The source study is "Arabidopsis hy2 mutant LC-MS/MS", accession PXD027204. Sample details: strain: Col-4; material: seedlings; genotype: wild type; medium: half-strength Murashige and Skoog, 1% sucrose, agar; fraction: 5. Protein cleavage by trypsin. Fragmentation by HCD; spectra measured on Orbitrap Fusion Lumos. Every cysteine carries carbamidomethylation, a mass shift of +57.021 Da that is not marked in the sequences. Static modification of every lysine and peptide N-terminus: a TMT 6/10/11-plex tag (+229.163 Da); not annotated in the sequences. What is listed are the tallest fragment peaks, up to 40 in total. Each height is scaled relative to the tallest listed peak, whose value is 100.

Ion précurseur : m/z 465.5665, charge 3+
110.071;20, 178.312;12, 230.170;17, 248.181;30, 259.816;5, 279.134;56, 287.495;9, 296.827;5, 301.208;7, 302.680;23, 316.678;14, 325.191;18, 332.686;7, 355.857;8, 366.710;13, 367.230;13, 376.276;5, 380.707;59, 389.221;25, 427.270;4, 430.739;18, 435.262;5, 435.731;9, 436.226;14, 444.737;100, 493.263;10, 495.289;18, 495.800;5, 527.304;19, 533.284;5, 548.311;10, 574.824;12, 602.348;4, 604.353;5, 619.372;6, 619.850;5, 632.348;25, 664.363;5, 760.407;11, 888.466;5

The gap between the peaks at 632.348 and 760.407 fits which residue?
The spacing of 128.059 matches glutamine (Q), whose residue mass is 128.059.

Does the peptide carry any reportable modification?
No.

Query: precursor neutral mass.
Take the m/z, subtract 1.00728, multiply what remains by 3, and you get 1393.678 Da.

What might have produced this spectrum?
HQHQQPMPY (prob. 99%)

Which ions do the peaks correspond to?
{"110.071": "immonium H", "230.170": "cleaved tag", "279.134": "y2", "316.678": "b3++", "367.230": "b1", "380.707": "b4++", "435.731": "b5-H2O++", "436.226": "b5-NH3++", "444.737": "b5++", "493.263": "b6++", "495.289": "b2", "604.353": "a3", "632.348": "b3", "760.407": "b4", "888.466": "b5"}

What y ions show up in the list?
y2.

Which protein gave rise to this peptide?
Polyadenylate-binding protein 4 (PAB4, O22173), residues 503 to 511 (not unique: other genes encoding it, 1).